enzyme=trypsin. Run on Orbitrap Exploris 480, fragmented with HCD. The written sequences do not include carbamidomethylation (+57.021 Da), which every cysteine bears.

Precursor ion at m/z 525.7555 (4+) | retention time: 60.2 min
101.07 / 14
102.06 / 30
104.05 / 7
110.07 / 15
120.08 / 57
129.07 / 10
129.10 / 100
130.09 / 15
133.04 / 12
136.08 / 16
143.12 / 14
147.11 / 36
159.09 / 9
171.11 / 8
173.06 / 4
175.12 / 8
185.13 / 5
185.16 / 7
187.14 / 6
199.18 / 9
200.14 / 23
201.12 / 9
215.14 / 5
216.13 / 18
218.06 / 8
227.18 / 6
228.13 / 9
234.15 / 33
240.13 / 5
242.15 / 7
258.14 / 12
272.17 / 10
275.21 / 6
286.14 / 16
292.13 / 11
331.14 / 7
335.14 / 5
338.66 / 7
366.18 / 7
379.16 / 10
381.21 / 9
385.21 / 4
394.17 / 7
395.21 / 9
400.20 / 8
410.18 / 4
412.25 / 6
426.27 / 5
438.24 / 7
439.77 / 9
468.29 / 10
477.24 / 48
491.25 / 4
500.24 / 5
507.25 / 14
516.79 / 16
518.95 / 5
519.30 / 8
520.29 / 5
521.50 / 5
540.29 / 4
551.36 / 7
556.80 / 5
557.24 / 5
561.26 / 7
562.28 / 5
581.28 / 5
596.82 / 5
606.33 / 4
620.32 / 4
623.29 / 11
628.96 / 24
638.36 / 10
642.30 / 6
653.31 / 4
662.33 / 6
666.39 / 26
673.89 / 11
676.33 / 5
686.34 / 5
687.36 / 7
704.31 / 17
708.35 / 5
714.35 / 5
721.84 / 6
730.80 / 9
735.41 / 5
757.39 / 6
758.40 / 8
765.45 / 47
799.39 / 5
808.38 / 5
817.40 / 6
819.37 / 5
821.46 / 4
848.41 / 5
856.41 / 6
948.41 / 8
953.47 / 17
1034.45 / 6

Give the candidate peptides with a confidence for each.
* SGQHFFICGIPGHCLGGQK | 99%

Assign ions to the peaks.
147.11 [y_1]; 662.33 [y_6]; 799.39 [y_7]; 400.20 [y_7 2+]; 856.41 [y_8]; 286.14 [y_8 3+]; 953.47 [y_9]; 477.24 [y_9 2+]; 562.28 [y_11 2+]; 642.30 [y_12 2+]; 410.18 [b_4]; 557.24 [b_5]; 704.31 [b_6]; 817.40 [b_7]; 1034.45 [b_9]; 129.10 [y_1-H2O]; 130.09 [y_1-NH3]; 258.14 [y_2-NH3]; 521.50 [parent-NH3 4+]; 228.13 [int LGG]; 331.14 [int ICG]; 101.07 [Imm-Q]; 110.07 [Imm-H]; 120.08 [Imm-F]; 133.04 [Imm-C(cam)]

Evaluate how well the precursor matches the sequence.
The calculated m/z is 525.7530, so the error is +4.7 ppm.

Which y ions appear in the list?
y1, y6, y7, y8, y9, y11 and y12.

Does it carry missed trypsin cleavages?
No site was missed.